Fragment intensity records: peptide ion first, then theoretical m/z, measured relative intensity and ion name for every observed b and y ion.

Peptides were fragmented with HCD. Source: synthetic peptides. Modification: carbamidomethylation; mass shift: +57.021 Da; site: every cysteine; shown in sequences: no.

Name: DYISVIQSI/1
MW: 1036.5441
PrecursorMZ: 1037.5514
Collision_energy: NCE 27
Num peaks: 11
132.102 11 y1
279.098 100 b2
347.193 36 y3
392.182 100 b3
460.277 33 y4
479.214 73 b4
559.345 5 y5
578.282 88 b5
691.366 57 b6
819.425 9 b7
906.457 19 b8

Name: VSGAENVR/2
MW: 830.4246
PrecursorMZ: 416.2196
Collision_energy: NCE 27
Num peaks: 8
175.119 11 y1
187.108 25 b2
366.685 10 y7^2+
388.230 5 y3
517.273 14 y4
588.310 9 y5
645.331 91 y6
732.363 100 y7

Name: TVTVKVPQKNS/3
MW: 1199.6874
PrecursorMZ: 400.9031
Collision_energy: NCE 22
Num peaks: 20
106.050 1 y1
201.123 18 b2
220.093 2 y2
287.153 2 y5^2+
302.171 1 b3
314.705 1 b6^2+
336.687 1 y6^2+
348.188 1 y3
400.735 8 y7^2+
401.239 4 b4
450.269 4 y8^2+
476.246 1 y4
500.793 100 y9^2+
529.334 1 b5
548.330 1 b10^2+
550.327 5 y10^2+
573.299 13 y5
628.403 1 b6
672.367 3 y6
800.462 4 y7

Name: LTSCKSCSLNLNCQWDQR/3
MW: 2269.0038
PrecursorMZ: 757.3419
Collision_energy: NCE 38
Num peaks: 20
175.119 19 y1
215.139 14 b2
303.178 100 y2
418.204 18 y3
462.202 3 b4
462.699 1 b8^2+
576.263 5 b10^2+
590.297 3 b5
604.284 23 y4
677.329 3 b6
732.342 17 y5
837.359 2 b7
892.373 30 y6
924.391 8 b8
1006.416 34 y7
1037.475 2 b9
1119.500 10 y8
1151.518 5 b10
1233.543 10 y9
1346.627 1 y10

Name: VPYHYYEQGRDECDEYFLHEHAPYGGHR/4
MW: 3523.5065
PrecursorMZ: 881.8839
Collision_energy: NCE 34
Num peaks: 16
175.119 33 y1
197.128 17 b2
447.720 10 y8^2+
497.251 8 b4
580.771 17 y10^2+
589.284 8 y5
686.337 100 y6
757.374 52 y7
894.433 51 y8
955.741 12 y23^3+
971.389 8 b15^2+
1010.095 36 y24^3+
1023.476 33 y9
1052.921 14 b16^2+
1055.781 16 y25^3+
1160.534 20 y10

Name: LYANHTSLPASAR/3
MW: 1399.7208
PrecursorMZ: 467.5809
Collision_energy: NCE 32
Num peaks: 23
175.119 11 y1
246.156 3 y2
251.143 42 y5^2+
277.155 7 b2
333.188 17 y3
348.192 1 b3
394.190 1 b7^2+
404.225 36 y4
470.254 16 y9^2+
501.278 100 y5
527.275 4 y10^2+
562.794 13 y11^2+
578.293 1 b11^2+
599.294 3 b5
614.362 11 y6
644.326 15 y12^2+
700.341 3 b6
701.394 38 y7
787.373 11 b7
802.442 39 y8
900.457 3 b8
939.501 6 y9
1053.544 1 y10

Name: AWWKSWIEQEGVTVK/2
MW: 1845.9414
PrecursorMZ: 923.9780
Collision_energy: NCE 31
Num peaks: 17
147.113 18 y1
246.181 10 y2
258.124 46 b2
347.229 25 y3
444.203 13 b3
503.319 20 y5
659.330 11 b5
702.380 26 y12^2+
760.420 19 y7
795.420 53 y13^2+
889.463 36 y8
958.493 11 b7
1002.547 36 y9
1188.626 46 y10
1275.658 100 y11
1403.753 40 y12
1589.832 10 y13

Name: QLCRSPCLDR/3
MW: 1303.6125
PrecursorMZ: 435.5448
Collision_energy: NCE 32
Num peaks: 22
175.119 49 y1
202.119 1 y3^2+
242.150 4 b2
279.644 1 b4^2+
290.146 14 y2
323.160 1 b5^2+
330.660 12 y5^2+
371.687 1 b6^2+
374.176 1 y6^2+
402.181 1 b3
403.230 38 y3
452.227 31 y7^2+
508.244 1 b8^2+
532.242 100 y8^2+
558.282 1 b4
563.261 33 y4
565.758 4 b9^2+
588.784 22 y9^2+
645.314 1 b5
660.313 26 y5
742.366 1 b6
747.345 10 y6

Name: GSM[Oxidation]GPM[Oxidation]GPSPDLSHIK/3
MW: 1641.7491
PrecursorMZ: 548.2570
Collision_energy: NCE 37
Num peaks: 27
145.061 12 b2
147.113 19 y1
242.648 1 y4^2+
260.197 19 y2
292.096 9 b3
299.190 3 y5^2+
349.118 12 b4
356.703 1 y6^2+
397.256 29 y3
405.229 63 y7^2+
446.170 5 b5
448.745 2 y8^2+
484.288 37 y4
525.783 3 y10^2+
593.206 6 b6
597.372 49 y5
599.300 2 y11^2+
647.827 11 y12^2+
650.227 9 b7
676.337 6 y13^2+
712.399 48 y6
809.452 100 y7
834.312 1 b9
896.484 24 y8
993.536 15 y9
1050.558 27 y10
1197.593 3 y11

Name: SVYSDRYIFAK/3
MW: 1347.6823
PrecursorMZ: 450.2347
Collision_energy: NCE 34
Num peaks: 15
147.113 100 y1
183.113 3 y3^2+
187.108 50 b2
218.150 69 y2
350.171 1 b3
365.218 31 y3
399.237 12 y6^2+
456.751 4 y7^2+
478.302 3 y4
500.267 33 y8^2+
581.798 95 y9^2+
631.332 3 y10^2+
641.366 3 y5
912.494 5 y7
999.526 18 y8

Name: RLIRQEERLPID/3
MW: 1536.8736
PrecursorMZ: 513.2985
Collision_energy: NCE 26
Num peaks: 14
134.045 50 y1
270.192 80 b2
334.222 18 b5^2+
344.182 49 y3
398.743 100 b6^2+
457.266 23 y4
463.264 40 b7^2+
541.315 34 b8^2+
597.857 42 b9^2+
613.367 28 y5
634.852 27 y10^2+
691.394 75 y11^2+
742.409 57 y6
999.511 28 y8

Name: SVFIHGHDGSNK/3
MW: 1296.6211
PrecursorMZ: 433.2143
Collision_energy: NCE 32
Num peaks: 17
147.113 18 y1
187.108 27 b2
261.156 11 y2
329.151 1 y6^2+
334.176 3 b3
348.188 4 y3
357.662 6 y7^2+
405.209 22 y4
426.191 100 y8^2+
482.733 14 y9^2+
520.236 16 y5
556.268 19 y10^2+
605.802 1 y11^2+
657.295 18 y6
714.317 50 y7
851.375 27 y8
964.460 2 y9

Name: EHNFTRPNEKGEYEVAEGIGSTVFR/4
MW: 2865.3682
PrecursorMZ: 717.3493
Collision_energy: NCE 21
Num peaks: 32
175.119 2 y1
267.109 5 b2
322.187 6 y2
390.224 5 y7^2+
418.735 4 y8^2+
421.256 5 y3
483.256 7 y9^2+
518.775 3 y10^2+
522.303 11 y4
568.309 1 y11^2+
577.929 2 b14^3+
609.336 20 y5
610.952 11 b15^3+
634.631 17 b16^3+
666.357 100 y6
677.645 31 b17^3+
696.652 46 b18^3+
720.337 2 b12^2+
734.347 31 b19^3+
753.354 14 b20^3+
779.441 12 y7
782.365 4 b21^3+
836.462 33 y8
866.390 6 b14^2+
867.430 4 y23^3+
871.441 3 y16^2+
915.924 9 b15^2+
951.442 12 b16^2+
965.505 16 y9
1015.964 8 b17^2+
1044.474 40 b18^2+
1129.527 2 b20^2+

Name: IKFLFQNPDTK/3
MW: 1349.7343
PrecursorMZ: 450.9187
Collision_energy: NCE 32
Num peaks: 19
147.113 17 y1
230.624 22 y4^2+
242.186 13 b2
248.160 100 y2
325.207 1 b5^2+
363.187 19 y3
389.255 24 b3
425.209 1 y7^2+
460.240 98 y4
502.339 11 b4
574.283 40 y5
619.332 6 y10^2+
649.407 8 b5
702.342 10 y6
777.466 4 b6
849.410 12 y7
891.509 1 b7
962.494 5 y8
1109.563 3 y9